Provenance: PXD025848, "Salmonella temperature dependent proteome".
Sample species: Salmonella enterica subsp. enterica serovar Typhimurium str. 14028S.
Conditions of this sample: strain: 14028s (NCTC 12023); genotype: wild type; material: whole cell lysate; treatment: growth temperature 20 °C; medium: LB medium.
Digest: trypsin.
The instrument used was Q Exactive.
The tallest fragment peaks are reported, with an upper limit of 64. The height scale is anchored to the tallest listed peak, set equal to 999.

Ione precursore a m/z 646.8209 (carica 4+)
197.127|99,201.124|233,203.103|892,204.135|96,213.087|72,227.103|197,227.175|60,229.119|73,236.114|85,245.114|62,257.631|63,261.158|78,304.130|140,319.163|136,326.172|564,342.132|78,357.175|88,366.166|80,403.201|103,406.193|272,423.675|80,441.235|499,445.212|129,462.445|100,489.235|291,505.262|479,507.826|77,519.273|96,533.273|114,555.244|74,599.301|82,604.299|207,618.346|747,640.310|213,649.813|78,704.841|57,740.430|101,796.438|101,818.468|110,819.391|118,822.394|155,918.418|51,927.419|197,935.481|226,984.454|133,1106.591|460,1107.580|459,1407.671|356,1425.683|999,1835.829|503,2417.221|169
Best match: RPNLFNWHMTQPDESILVSDGK (highly likely)
Error: +0.2 ppm
Explained intensity: 45%
Cleavages seen: 10 of 21
Fragment ions: 1425.683 -> b11; 618.346 -> y6; 1835.829 -> b15-H2O; 505.262 -> y5; 1407.671 -> b11-H2O; 406.193 -> y4; 201.124 -> int SI; 640.310 -> b10-H2O²⁺; 927.419 -> b15²⁺; 319.163 -> y3; 819.391 -> b13²⁺; 533.273 -> b8²⁺; 818.468 -> y8; 204.135 -> y2; 342.132 -> int PDE; 261.158 -> int LF; 213.087 -> int PD; 227.175 -> int IL; 704.841 -> b11-NH3²⁺; 918.418 -> b15-H2O²⁺